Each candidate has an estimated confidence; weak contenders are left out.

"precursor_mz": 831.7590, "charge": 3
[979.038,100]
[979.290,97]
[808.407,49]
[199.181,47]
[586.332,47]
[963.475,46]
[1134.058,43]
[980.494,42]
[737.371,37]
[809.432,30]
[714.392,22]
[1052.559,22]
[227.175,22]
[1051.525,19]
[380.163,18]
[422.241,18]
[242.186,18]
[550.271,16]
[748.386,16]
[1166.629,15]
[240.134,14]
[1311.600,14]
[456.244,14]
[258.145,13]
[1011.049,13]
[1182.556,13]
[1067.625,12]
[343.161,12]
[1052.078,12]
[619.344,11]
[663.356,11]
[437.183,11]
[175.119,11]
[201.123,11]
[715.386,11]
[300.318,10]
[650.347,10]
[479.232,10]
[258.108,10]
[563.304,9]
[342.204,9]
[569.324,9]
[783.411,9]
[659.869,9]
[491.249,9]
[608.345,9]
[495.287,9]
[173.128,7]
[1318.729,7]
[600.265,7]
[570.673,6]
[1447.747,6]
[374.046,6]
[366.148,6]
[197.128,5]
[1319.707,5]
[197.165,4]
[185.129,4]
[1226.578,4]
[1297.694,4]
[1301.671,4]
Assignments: y(3) = 422.241 | y(5) = 608.345 | y(6) = 737.371 | y(7) = 808.407 | y(9) = 980.494 | y(14)(2+) = 783.411 | y(20)(2+) = 1134.058 | b(2) = 227.175 | b(3) = 342.204 | b(4) = 456.244 | b(5) = 569.324 | y(2)-17 = 258.145 | y(9)-17 = 963.475 | b(13)-18(2+) = 748.386 | a(2) = 199.181 | internal IDN = 343.161
Candidate peptides: {"IIDNITEEGRQLMATAESVFQK": "90%"}
PTMs: none
Formula: C107H177N29O37S
Theoretical neutral mass: 2492.2581 Da
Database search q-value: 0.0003
Source protein: E3 ubiquitin-protein ligase RNF213 (Rnf213, E9Q555)
Taxon: Mus musculus
Precursor neutral mass: 2492.255 Da

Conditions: The origin of the sample is Mus musculus. The sample: material: nuclear extract; extract: GFP-trap immunoprecipitate. Cleavage enzyme: trypsin. Instrument = Q Exactive HF-X; fragmentation = HCD.